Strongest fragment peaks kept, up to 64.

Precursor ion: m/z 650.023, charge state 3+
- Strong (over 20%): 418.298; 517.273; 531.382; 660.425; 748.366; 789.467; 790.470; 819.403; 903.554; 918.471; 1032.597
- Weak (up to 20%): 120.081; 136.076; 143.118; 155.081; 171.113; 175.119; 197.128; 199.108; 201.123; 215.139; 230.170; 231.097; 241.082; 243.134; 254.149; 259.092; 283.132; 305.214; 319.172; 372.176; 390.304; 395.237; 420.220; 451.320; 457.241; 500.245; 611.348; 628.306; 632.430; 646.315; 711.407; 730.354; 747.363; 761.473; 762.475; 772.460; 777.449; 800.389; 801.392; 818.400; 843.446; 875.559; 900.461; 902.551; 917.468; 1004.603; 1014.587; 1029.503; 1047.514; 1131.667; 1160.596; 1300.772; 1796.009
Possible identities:
#1 [TMTpro]-LLEELEVATEPTGSR: 99%
PTMs: a TMTpro tag on the N-terminus
Monoisotopic mass: 1947.0485 Da
Share of listed intensity explained: 48%
From protein: Immunoglobulin-binding protein 1 (Igbp1, O08836)
Species: Rattus norvegicus
Peak annotations: {"internal VA-CO": 143.118, "internal VA": 171.113, "y1": 175.119, "internal PT": 199.108, "internal LE-CO": 215.139, "internal TE": 231.097, "internal EE-H2O": 241.082, "internal LE": 243.134, "internal EE": 259.092, "tag ion": 305.214, "y3": 319.172, "internal LEE": 372.176, "a1": 390.304, "b1": 418.298, "y4": 420.220, "y5-NH3": 500.245, "y5": 517.273, "b2": 531.382, "y6-H2O": 628.306, "a3": 632.430, "y6": 646.315, "b3": 660.425, "y7": 747.363, "a4": 761.473, "b4": 789.467, "y8-H2O": 800.389, "y8": 818.400, "b5": 902.551, "y9": 917.468}

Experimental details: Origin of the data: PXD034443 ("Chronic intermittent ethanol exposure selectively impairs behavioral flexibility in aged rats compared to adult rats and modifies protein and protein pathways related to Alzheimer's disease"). The sample was sourced from Rattus norvegicus. Recorded for this sample: material: hippocampus; time: young adult (8 weeks old at start); tmt mix: ethanol gavage and water gavage rats; fraction: 17. Digestion was done with trypsin. Acquired on Q Exactive HF.